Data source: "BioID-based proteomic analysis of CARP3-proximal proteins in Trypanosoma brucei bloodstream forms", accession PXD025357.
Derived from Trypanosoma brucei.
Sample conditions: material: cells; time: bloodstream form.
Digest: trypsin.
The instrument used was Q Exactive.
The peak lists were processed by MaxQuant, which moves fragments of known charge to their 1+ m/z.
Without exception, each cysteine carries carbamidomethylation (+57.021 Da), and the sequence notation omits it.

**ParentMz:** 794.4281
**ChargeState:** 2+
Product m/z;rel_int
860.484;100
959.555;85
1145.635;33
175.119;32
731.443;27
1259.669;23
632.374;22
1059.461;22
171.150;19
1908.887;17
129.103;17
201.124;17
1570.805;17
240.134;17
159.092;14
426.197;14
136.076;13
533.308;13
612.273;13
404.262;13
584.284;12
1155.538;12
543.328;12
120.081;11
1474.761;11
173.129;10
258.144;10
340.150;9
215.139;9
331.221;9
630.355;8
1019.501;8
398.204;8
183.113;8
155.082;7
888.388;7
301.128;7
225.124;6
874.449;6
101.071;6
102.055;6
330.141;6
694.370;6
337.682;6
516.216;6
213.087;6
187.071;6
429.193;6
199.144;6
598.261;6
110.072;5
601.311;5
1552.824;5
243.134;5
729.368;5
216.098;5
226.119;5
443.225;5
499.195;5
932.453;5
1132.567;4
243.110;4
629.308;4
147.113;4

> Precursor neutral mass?
1586.842 Da = 2 × (m/z − 1.00728).

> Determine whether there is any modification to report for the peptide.
None to report.

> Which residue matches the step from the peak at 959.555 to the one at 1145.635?
The interval measures 186.080 and matches tryptophan (W), residue mass 186.079.

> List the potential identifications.
  LSGANWVEVVETKR: 99%

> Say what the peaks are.
102.055  imm(E)
159.092  imm(W)
171.150  int VV-28
173.129  a2
175.119  y1
183.113  b2-18
199.144  int VV
201.124  b2
216.098  int SGA
240.134  b3-18
243.110  int GAN
258.144  b3
301.128  int NW
330.141  int SGAN
404.262  y3
426.197  b5-17
443.225  b5
533.308  y4
601.311  a6
612.273  b6-17
629.308  b6
632.374  y5
694.370  y12(2+)
729.368  y13-17(2+)
731.443  y6
860.484  y7
959.555  y8
1145.635  y9
1259.669  y10
1474.761  y13

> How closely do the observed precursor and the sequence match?
The theoretical value, m/z 794.4281, yields a relative error of 0.0 ppm.

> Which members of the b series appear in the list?
b2, b3, b5 and b6.

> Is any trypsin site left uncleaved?
1, on the C-terminal side of K13.